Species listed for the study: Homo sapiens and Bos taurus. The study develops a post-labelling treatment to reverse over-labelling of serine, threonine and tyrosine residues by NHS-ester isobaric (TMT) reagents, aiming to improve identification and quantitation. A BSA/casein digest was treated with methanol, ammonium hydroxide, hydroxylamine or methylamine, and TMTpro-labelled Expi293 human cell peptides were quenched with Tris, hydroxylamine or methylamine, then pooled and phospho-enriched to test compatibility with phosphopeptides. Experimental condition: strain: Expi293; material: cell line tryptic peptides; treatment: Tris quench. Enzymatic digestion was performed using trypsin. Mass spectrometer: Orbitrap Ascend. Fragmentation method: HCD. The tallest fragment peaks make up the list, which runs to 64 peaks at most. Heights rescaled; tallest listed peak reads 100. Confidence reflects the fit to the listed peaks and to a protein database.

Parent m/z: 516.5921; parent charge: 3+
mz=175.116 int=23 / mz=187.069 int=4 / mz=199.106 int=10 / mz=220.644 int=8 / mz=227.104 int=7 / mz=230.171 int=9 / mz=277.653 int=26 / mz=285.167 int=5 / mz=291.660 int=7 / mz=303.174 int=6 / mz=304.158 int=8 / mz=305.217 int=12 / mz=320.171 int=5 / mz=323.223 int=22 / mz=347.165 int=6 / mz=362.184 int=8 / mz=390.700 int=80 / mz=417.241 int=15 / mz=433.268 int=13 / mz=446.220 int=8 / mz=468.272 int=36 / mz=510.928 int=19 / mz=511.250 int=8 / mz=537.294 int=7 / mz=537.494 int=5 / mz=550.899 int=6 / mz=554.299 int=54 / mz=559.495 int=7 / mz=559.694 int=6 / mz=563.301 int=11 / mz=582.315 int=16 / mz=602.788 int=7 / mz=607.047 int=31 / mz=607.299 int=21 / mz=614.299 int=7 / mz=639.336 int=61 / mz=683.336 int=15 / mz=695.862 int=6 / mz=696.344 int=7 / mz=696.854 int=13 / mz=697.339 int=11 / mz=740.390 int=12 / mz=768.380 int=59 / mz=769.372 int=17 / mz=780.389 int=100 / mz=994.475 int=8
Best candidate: [TMTpro]-YNGEPEHIER, 99%
Mods: a TMTpro tag on the N-terminus; Chemical formula: C61[13C]7H103N17[15N]2O22; Theoretical neutral mass: 1546.7701 Da; Bonds covered: 9 of 9; Organism: Homo sapiens; Measured neutral mass: 1546.754 Da; Order not fixed by the main ion series: none
Fragment ions: 175.12 -> y1+; 187.07 -> internal GE; 277.65 -> y4++; 304.16 -> y2+; 390.70 -> y6++; 417.24 -> y3+; 446.22 -> y7-H2O++; 468.27 -> b1+; 554.30 -> y4+; 582.32 -> b2+; 614.30 -> b8-NH3++; 639.34 -> b3+; 683.34 -> y5+; 768.38 -> b4+; 780.39 -> y6+; 994.48 -> b6+